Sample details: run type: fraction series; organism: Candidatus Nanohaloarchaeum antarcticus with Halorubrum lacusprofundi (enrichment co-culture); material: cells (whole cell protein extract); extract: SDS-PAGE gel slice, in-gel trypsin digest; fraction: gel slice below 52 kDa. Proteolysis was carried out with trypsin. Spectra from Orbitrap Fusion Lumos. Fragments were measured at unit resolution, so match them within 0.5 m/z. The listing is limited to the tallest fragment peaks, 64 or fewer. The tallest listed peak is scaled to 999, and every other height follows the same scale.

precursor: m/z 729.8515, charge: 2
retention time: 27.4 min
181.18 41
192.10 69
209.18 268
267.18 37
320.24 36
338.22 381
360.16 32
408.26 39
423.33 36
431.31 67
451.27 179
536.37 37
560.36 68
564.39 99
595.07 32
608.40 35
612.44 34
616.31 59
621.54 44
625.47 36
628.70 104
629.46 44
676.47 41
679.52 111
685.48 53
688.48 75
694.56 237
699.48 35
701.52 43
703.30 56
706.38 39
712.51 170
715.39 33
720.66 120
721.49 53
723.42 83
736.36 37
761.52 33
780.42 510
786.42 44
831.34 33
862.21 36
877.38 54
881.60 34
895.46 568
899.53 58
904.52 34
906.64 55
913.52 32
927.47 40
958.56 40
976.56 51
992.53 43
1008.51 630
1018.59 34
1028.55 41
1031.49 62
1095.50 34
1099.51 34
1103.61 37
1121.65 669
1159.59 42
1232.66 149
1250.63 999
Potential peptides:
- AHELLDGYEAAGGR - high
Mods: none
Molecular formula: C62H95N19O22
Calculated mass: 1457.6899 Da
Bonds covered: 10 of 13
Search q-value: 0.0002
Observed mass: 1457.688 Da
Marked peaks: [(181.18, "a_2"), (209.18, "b_2"), (320.24, "b_3-H2O"), (338.22, "b_3"), (423.33, "a_4"), (431.31, "y_5"), (451.27, "b_4"), (536.37, "a_5"), (560.36, "y_6"), (564.39, "b_5"), (679.52, "b_6"), (694.56, "y_13++"), (706.38, "y_7-NH3"), (720.66, "p-H2O++"), (723.42, "y_7"), (736.36, "b_7"), (780.42, "y_8"), (877.38, "y_9-H2O"), (881.60, "b_8-H2O"), (895.46, "y_9"), (899.53, "b_8"), (1008.51, "y_10"), (1028.55, "b_9"), (1099.51, "b_10"), (1103.61, "y_11-H2O"), (1121.65, "y_11"), (1232.66, "y_12-H2O"), (1250.63, "y_12")]